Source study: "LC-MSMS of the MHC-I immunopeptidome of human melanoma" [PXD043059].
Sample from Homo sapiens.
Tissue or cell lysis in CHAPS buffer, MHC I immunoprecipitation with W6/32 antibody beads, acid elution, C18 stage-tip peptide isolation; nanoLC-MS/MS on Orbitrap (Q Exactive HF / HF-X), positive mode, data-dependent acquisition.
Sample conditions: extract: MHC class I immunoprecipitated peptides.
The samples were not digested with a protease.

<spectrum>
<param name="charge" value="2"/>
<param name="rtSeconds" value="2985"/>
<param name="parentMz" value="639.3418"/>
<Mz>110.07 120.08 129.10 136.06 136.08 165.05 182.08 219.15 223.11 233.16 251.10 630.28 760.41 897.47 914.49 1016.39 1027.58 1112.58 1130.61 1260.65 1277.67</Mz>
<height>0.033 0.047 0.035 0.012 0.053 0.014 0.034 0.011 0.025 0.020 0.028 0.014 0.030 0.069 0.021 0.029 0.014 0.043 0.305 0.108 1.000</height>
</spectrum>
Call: SYIHEVARRF, probability 90%
Calculated monoisotopic mass: 1276.6677 Da
Error: +1.1 ppm
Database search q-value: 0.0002
Protein: Unconventional myosin-Id (MYO1D, O94832)
Species: Homo sapiens
Measured neutral mass: 1276.669 Da
Residues whose order the peaks leave open: S1-Y2, H4-E5, V6-R9
Explained peaks:
1277.67,precursor+
897.47,y7-NH3+
136.08,immonium Y
120.08,immonium F
1112.58,b9+
110.07,immonium H
760.41,y6-NH3+
251.10,b2+
223.11,a2+
914.49,y7+
630.28,b5+
1027.58,y8+